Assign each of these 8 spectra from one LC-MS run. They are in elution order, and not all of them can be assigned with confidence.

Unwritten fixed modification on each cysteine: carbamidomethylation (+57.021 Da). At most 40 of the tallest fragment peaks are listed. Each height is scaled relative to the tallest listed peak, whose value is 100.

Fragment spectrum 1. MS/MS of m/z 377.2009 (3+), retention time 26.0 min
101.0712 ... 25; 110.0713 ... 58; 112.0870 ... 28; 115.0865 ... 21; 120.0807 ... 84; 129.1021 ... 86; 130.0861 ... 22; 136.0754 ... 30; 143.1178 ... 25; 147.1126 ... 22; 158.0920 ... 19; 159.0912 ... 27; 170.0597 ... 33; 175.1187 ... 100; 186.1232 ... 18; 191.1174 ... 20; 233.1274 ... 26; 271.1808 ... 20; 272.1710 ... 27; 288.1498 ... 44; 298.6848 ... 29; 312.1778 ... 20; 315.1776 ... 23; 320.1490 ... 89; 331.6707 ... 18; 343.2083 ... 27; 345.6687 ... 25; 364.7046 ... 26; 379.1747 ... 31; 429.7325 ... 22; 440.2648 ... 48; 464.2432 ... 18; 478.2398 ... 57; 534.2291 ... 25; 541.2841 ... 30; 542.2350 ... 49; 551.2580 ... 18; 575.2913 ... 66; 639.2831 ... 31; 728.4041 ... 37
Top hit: [Formyl]-SRFDRPPAR, 80%
Observed mass: 1128.581 Da
What each peak is:
101.0712 ... 25 [unknown]; 110.0713 ... 58 [unknown]; 112.0870 ... 28 [imm(R-NH3)]; 115.0865 ... 21 [unknown]; 120.0807 ... 84 [imm(F)]; 129.1021 ... 86 [unknown]; 130.0861 ... 22 [unknown]; 136.0754 ... 30 [unknown]; 143.1178 ... 25 [unknown]; 147.1126 ... 22 [unknown]; 158.0920 ... 19 [y1-NH3]; 159.0912 ... 27 [unknown]; 170.0597 ... 33 [unknown]; 175.1187 ... 100 [y1]; 186.1232 ... 18 [unknown]; 191.1174 ... 20 [unknown]; 233.1274 ... 26 [unknown]; 271.1808 ... 20 [unknown]; 272.1710 ... 27 [unknown]; 288.1498 ... 44 [unknown]; 298.6848 ... 29 [y5++]; 312.1778 ... 20 [unknown]; 315.1776 ... 23 [unknown]; 320.1490 ... 89 [unknown]; 331.6707 ... 18 [unknown]; 343.2083 ... 27 [y3]; 345.6687 ... 25 [b5++]; 364.7046 ... 26 [unknown]; 379.1747 ... 31 [unknown]; 429.7325 ... 22 [y7++]; 440.2648 ... 48 [y4]; 464.2432 ... 18 [unknown]; 478.2398 ... 57 [b8++]; 534.2291 ... 25 [b4]; 541.2841 ... 30 [unknown]; 542.2350 ... 49 [unknown]; 551.2580 ... 18 [unknown]; 575.2913 ... 66 [unknown]; 639.2831 ... 31 [unknown]; 728.4041 ... 37 [unknown]

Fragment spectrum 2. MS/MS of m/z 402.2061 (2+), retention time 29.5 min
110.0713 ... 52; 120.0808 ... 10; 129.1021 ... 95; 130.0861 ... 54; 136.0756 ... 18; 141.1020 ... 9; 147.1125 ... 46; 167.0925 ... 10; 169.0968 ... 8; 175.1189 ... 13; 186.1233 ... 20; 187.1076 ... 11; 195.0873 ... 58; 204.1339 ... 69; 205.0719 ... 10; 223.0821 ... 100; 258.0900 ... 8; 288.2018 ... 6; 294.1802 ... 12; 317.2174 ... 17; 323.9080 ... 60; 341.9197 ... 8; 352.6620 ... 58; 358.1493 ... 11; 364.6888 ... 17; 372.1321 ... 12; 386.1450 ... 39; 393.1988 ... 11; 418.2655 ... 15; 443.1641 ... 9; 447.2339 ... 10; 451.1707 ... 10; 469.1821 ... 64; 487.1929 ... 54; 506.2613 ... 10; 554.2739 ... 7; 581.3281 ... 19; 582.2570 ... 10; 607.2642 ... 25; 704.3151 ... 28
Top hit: [Formyl]-GHYTIGK, 90%
Mods: formylation on the N-terminus
Mass error: +0.4 ppm
Backbone bonds with an ion: 5 of 6
Observed mass: 802.398 Da
What each peak is:
110.0713 ... 52 [imm(H)]; 120.0808 ... 10 [unknown]; 129.1021 ... 95 [y1-H2O]; 130.0861 ... 54 [y1-NH3]; 136.0756 ... 18 [imm(Y)]; 141.1020 ... 9 [unknown]; 147.1125 ... 46 [y1]; 167.0925 ... 10 [unknown]; 169.0968 ... 8 [unknown]; 175.1189 ... 13 [unknown]; 186.1233 ... 20 [y2-H2O]; 187.1076 ... 11 [y2-NH3]; 195.0873 ... 58 [a2]; 204.1339 ... 69 [y2]; 205.0719 ... 10 [b2-H2O]; 223.0821 ... 100 [b2]; 258.0900 ... 8 [unknown]; 288.2018 ... 6 [unknown]; 294.1802 ... 12 [unknown]; 317.2174 ... 17 [y3]; 323.9080 ... 60 [unknown]; 341.9197 ... 8 [unknown]; 352.6620 ... 58 [unknown]; 358.1493 ... 11 [a3]; 364.6888 ... 17 [unknown]; 372.1321 ... 12 [unknown]; 386.1450 ... 39 [b3]; 393.1988 ... 11 [precursor-H2O++]; 418.2655 ... 15 [y4]; 443.1641 ... 9 [unknown]; 447.2339 ... 10 [unknown]; 451.1707 ... 10 [unknown]; 469.1821 ... 64 [b4-H2O]; 487.1929 ... 54 [b4]; 506.2613 ... 10 [unknown]; 554.2739 ... 7 [unknown]; 581.3281 ... 19 [y5]; 582.2570 ... 10 [unknown]; 607.2642 ... 25 [unknown]; 704.3151 ... 28 [unknown]

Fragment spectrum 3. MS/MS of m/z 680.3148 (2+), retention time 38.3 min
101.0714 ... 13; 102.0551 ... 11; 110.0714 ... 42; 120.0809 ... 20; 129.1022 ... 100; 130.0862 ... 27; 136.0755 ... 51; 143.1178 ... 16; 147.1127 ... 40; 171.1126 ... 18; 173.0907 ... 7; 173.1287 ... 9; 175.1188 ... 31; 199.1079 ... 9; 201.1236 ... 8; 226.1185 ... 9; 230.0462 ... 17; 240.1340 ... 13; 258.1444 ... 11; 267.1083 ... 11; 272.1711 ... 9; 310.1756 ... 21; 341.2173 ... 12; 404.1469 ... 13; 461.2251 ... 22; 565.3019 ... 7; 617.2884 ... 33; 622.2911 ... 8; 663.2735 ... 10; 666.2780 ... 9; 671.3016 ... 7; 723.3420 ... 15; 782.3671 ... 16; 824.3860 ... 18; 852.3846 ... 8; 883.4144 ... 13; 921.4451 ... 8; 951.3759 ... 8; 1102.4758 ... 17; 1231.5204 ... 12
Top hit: KESYSIY[Phospho]VYK, 95%
Mods: phosphorylation on Y7
Mass error: -0.7 ppm
Backbone bonds with an ion: 6 of 9
Observed mass: 1358.615 Da
What each peak is:
101.0714 ... 13 [unknown]; 102.0551 ... 11 [imm(E)]; 110.0714 ... 42 [unknown]; 120.0809 ... 20 [unknown]; 129.1022 ... 100 [y1-H2O]; 130.0862 ... 27 [y1-NH3]; 136.0755 ... 51 [imm(Y)]; 143.1178 ... 16 [unknown]; 147.1127 ... 40 [y1]; 171.1126 ... 18 [unknown]; 173.0907 ... 7 [unknown]; 173.1287 ... 9 [unknown]; 175.1188 ... 31 [unknown]; 199.1079 ... 9 [unknown]; 201.1236 ... 8 [unknown]; 226.1185 ... 9 [unknown]; 230.0462 ... 17 [unknown]; 240.1340 ... 13 [b2-H2O]; 258.1444 ... 11 [b2]; 267.1083 ... 11 [unknown]; 272.1711 ... 9 [unknown]; 310.1756 ... 21 [y2]; 341.2173 ... 12 [unknown]; 404.1469 ... 13 [unknown]; 461.2251 ... 22 [unknown]; 565.3019 ... 7 [unknown]; 617.2884 ... 33 [unknown]; 622.2911 ... 8 [unknown]; 663.2735 ... 10 [unknown]; 666.2780 ... 9 [unknown]; 671.3016 ... 7 [precursor-H2O++]; 723.3420 ... 15 [unknown]; 782.3671 ... 16 [unknown]; 824.3860 ... 18 [unknown]; 852.3846 ... 8 [y6]; 883.4144 ... 13 [unknown]; 921.4451 ... 8 [unknown]; 951.3759 ... 8 [b7]; 1102.4758 ... 17 [y8]; 1231.5204 ... 12 [y9]

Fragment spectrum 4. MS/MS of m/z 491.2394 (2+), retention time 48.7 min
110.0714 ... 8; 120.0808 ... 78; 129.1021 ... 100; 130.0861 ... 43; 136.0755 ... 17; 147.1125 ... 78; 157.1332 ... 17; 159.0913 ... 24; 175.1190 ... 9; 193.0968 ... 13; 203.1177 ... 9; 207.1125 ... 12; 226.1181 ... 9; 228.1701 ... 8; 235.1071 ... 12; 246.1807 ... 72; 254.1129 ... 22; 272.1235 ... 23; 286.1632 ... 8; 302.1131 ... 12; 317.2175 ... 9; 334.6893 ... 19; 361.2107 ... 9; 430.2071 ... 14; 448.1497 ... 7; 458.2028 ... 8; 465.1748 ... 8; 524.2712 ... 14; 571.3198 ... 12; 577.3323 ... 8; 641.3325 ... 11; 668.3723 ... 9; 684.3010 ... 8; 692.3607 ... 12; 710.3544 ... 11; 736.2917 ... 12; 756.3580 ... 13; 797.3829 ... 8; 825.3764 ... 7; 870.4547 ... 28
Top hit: [Formyl]-KDWYDVK, 85%
Mods: formylation on the N-terminus
Mass error: +4.0 ppm
Backbone bonds with an ion: 6 of 6
Observed mass: 980.464 Da
What each peak is:
110.0714 ... 8 [unknown]; 120.0808 ... 78 [unknown]; 129.1021 ... 100 [a1]; 130.0861 ... 43 [y1-NH3]; 136.0755 ... 17 [imm(Y)]; 147.1125 ... 78 [y1]; 157.1332 ... 17 [unknown]; 159.0913 ... 24 [imm(W)]; 175.1190 ... 9 [unknown]; 193.0968 ... 13 [unknown]; 203.1177 ... 9 [unknown]; 207.1125 ... 12 [unknown]; 226.1181 ... 9 [unknown]; 228.1701 ... 8 [y2-H2O]; 235.1071 ... 12 [unknown]; 246.1807 ... 72 [y2]; 254.1129 ... 22 [b2-H2O]; 272.1235 ... 23 [b2]; 286.1632 ... 8 [unknown]; 302.1131 ... 12 [int(DW)]; 317.2175 ... 9 [unknown]; 334.6893 ... 19 [unknown]; 361.2107 ... 9 [y3]; 430.2071 ... 14 [a3]; 448.1497 ... 7 [unknown]; 458.2028 ... 8 [b3]; 465.1748 ... 8 [int(DWY)]; 524.2712 ... 14 [y4]; 571.3198 ... 12 [unknown]; 577.3323 ... 8 [unknown]; 641.3325 ... 11 [unknown]; 668.3723 ... 9 [unknown]; 684.3010 ... 8 [unknown]; 692.3607 ... 12 [unknown]; 710.3544 ... 11 [y5]; 736.2917 ... 12 [b5]; 756.3580 ... 13 [unknown]; 797.3829 ... 8 [unknown]; 825.3764 ... 7 [y6]; 870.4547 ... 28 [unknown]

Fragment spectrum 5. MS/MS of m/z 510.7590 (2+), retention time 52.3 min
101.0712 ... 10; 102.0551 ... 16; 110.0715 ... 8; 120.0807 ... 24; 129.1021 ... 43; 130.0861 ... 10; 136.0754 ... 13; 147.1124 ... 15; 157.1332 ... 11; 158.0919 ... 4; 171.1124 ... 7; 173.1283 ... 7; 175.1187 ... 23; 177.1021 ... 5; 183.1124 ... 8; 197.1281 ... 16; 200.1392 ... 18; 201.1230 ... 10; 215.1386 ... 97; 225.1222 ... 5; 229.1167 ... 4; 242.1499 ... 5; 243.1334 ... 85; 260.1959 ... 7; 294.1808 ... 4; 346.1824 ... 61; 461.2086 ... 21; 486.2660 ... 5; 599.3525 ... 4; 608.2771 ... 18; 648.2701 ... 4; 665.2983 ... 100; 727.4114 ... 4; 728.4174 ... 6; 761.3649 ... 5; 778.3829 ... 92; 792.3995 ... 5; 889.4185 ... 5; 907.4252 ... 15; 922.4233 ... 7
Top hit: LEIGFN[Deamidated]GNR, 98%
Mods: deamidation on N6
Mass error: -0.2 ppm
Backbone bonds with an ion: 7 of 8
Observed mass: 1019.503 Da
What each peak is:
101.0712 ... 10 [unknown]; 102.0551 ... 16 [imm(E)]; 110.0715 ... 8 [unknown]; 120.0807 ... 24 [imm(F)]; 129.1021 ... 43 [unknown]; 130.0861 ... 10 [unknown]; 136.0754 ... 13 [unknown]; 147.1124 ... 15 [unknown]; 157.1332 ... 11 [unknown]; 158.0919 ... 4 [y1-NH3]; 171.1124 ... 7 [int(IG)]; 173.1283 ... 7 [unknown]; 175.1187 ... 23 [y1]; 177.1021 ... 5 [unknown]; 183.1124 ... 8 [unknown]; 197.1281 ... 16 [unknown]; 200.1392 ... 18 [unknown]; 201.1230 ... 10 [unknown]; 215.1386 ... 97 [a2]; 225.1222 ... 5 [b2-H2O]; 229.1167 ... 4 [unknown]; 242.1499 ... 5 [unknown]; 243.1334 ... 85 [b2]; 260.1959 ... 7 [unknown]; 294.1808 ... 4 [unknown]; 346.1824 ... 61 [y3]; 461.2086 ... 21 [y4]; 486.2660 ... 5 [unknown]; 599.3525 ... 4 [unknown]; 608.2771 ... 18 [y5]; 648.2701 ... 4 [y6-NH3]; 665.2983 ... 100 [y6]; 727.4114 ... 4 [unknown]; 728.4174 ... 6 [unknown]; 761.3649 ... 5 [unknown]; 778.3829 ... 92 [y7]; 792.3995 ... 5 [unknown]; 889.4185 ... 5 [y8-H2O]; 907.4252 ... 15 [y8]; 922.4233 ... 7 [unknown]

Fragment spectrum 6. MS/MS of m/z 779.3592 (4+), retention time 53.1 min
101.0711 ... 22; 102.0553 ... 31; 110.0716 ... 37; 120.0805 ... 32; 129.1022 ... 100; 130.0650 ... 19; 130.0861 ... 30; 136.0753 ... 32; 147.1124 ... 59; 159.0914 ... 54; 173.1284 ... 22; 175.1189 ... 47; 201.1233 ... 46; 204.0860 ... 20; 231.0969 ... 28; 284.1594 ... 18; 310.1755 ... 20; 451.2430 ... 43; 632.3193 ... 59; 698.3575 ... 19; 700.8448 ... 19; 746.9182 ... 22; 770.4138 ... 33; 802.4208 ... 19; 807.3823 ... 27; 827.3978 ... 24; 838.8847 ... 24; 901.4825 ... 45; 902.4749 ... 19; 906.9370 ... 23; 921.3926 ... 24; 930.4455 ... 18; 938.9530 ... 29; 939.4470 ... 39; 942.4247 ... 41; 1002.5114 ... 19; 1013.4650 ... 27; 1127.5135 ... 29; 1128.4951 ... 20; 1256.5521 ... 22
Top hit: KEFGDTGEGWETVEM[Oxidation]HPAYTEEELRR at M+2, 60%
Observed mass: 3113.408 Da (M+2 peak)
What each peak is:
101.0711 ... 22 [unknown]; 102.0553 ... 31 [imm(E)]; 110.0716 ... 37 [imm(H)]; 120.0805 ... 32 [imm(F)]; 129.1022 ... 100 [unknown]; 130.0650 ... 19 [unknown]; 130.0861 ... 30 [unknown]; 136.0753 ... 32 [imm(Y)]; 147.1124 ... 59 [unknown]; 159.0914 ... 54 [imm(W)]; 173.1284 ... 22 [unknown]; 175.1189 ... 47 [y1]; 201.1233 ... 46 [unknown]; 204.0860 ... 20 [unknown]; 231.0969 ... 28 [unknown]; 284.1594 ... 18 [unknown]; 310.1755 ... 20 [unknown]; 451.2430 ... 43 [unknown]; 632.3193 ... 59 [y10++]; 698.3575 ... 19 [unknown]; 700.8448 ... 19 [y11++]; 746.9182 ... 22 [unknown]; 770.4138 ... 33 [unknown]; 802.4208 ... 19 [unknown]; 807.3823 ... 27 [unknown]; 827.3978 ... 24 [unknown]; 838.8847 ... 24 [y13++]; 901.4825 ... 45 [unknown]; 902.4749 ... 19 [unknown]; 906.9370 ... 23 [unknown]; 921.3926 ... 24 [b9]; 930.4455 ... 18 [unknown]; 938.9530 ... 29 [y15++]; 939.4470 ... 39 [y15++ isotope]; 942.4247 ... 41 [unknown]; 1002.5114 ... 19 [unknown]; 1013.4650 ... 27 [unknown]; 1127.5135 ... 29 [unknown]; 1128.4951 ... 20 [unknown]; 1256.5521 ... 22 [unknown]

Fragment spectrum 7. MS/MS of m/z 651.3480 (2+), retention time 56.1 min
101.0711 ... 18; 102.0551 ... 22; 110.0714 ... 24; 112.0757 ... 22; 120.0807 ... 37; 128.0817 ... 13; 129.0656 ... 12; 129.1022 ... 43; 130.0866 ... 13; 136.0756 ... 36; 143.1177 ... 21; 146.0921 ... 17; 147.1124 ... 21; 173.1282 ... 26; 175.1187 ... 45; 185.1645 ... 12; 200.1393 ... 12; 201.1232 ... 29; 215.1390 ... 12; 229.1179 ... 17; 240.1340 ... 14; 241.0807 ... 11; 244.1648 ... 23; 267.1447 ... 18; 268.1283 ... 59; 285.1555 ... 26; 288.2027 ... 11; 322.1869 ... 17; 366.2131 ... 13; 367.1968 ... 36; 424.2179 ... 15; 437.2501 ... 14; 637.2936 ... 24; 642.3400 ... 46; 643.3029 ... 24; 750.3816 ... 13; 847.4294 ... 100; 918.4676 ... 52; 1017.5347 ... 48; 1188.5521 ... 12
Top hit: QK[Formyl]VAPLGEEFR, 55%; alternatively [Formyl]-QKVAPLGEEFR, 35%
Observed mass: 1300.681 Da
What each peak is for the first candidate:
101.0711 ... 18 [a1]; 102.0551 ... 22 [imm(E)]; 110.0714 ... 24 [unknown]; 112.0757 ... 22 [unknown]; 120.0807 ... 37 [imm(F)]; 128.0817 ... 13 [unknown]; 129.0656 ... 12 [unknown]; 129.1022 ... 43 [unknown]; 130.0866 ... 13 [unknown]; 136.0756 ... 36 [unknown]; 143.1177 ... 21 [unknown]; 146.0921 ... 17 [unknown]; 147.1124 ... 21 [unknown]; 173.1282 ... 26 [unknown]; 175.1187 ... 45 [y1]; 185.1645 ... 12 [unknown]; 200.1393 ... 12 [unknown]; 201.1232 ... 29 [unknown]; 215.1390 ... 12 [unknown]; 229.1179 ... 17 [unknown]; 240.1340 ... 14 [unknown]; 241.0807 ... 11 [unknown]; 244.1648 ... 23 [unknown]; 267.1447 ... 18 [b2-H2O]; 268.1283 ... 59 [b2-NH3]; 285.1555 ... 26 [b2]; 288.2027 ... 11 [unknown]; 322.1869 ... 17 [y2]; 366.2131 ... 13 [b3-H2O]; 367.1968 ... 36 [b3-NH3]; 424.2179 ... 15 [y7++]; 437.2501 ... 14 [b4-H2O]; 637.2936 ... 24 [y5]; 642.3400 ... 46 [precursor-H2O++]; 643.3029 ... 24 [unknown]; 750.3816 ... 13 [y6]; 847.4294 ... 100 [y7]; 918.4676 ... 52 [y8]; 1017.5347 ... 48 [y9]; 1188.5521 ... 12 [unknown]

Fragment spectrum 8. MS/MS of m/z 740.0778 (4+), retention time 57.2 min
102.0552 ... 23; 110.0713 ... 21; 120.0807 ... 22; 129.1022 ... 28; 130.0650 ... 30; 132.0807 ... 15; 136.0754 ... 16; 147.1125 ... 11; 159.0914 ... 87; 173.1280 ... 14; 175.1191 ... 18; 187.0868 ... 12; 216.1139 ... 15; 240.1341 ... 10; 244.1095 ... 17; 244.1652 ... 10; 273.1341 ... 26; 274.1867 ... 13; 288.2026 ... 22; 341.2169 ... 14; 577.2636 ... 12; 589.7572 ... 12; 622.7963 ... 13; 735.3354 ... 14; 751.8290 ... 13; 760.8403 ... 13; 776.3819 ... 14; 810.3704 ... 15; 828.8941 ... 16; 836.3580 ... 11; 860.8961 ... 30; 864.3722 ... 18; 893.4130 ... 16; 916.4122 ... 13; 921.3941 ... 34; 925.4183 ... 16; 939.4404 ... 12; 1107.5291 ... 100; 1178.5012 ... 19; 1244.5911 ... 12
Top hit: KEFGDTGEGWETVEM[Oxidation]HPAYTEEELR at M+1, 99%
Mods: oxidation on M15
Backbone bonds with an ion: 14 of 24
Observed mass: 2956.282 Da (M+1 peak)
What each peak is:
102.0552 ... 23 [imm(E)]; 110.0713 ... 21 [imm(H)]; 120.0807 ... 22 [imm(F)]; 129.1022 ... 28 [unknown]; 130.0650 ... 30 [unknown]; 132.0807 ... 15 [unknown]; 136.0754 ... 16 [imm(Y)]; 147.1125 ... 11 [unknown]; 159.0914 ... 87 [imm(W)]; 173.1280 ... 14 [unknown]; 175.1191 ... 18 [y1]; 187.0868 ... 12 [unknown]; 216.1139 ... 15 [int(GW-CO)]; 240.1341 ... 10 [b2-H2O]; 244.1095 ... 17 [int(GW)]; 244.1652 ... 10 [unknown]; 273.1341 ... 26 [unknown]; 274.1867 ... 13 [unknown]; 288.2026 ... 22 [y2]; 341.2169 ... 14 [unknown]; 577.2636 ... 12 [b5]; 589.7572 ... 12 [unknown]; 622.7963 ... 13 [y10++]; 735.3354 ... 14 [b7]; 751.8290 ... 13 [y12-H2O++]; 760.8403 ... 13 [y12++]; 776.3819 ... 14 [y6]; 810.3704 ... 15 [y13++]; 828.8941 ... 16 [y14-CH4SO++]; 836.3580 ... 11 [unknown]; 860.8961 ... 30 [y14++]; 864.3722 ... 18 [b8]; 893.4130 ... 16 [y15-CH4SO++]; 916.4122 ... 13 [y15-H2O++]; 921.3941 ... 34 [b9]; 925.4183 ... 16 [y15++]; 939.4404 ... 12 [y7]; 1107.5291 ... 100 [y9]; 1178.5012 ... 19 [unknown]; 1244.5911 ... 12 [y10]

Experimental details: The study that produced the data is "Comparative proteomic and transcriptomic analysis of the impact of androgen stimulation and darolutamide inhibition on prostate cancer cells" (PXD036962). This one is from Homo sapiens. Experimental condition: strain: VCaP; material: prostate cancer cell line. Cleavage enzyme: trypsin. The measurements used Q Exactive Plus as the mass spectrometer and HCD for fragmentation.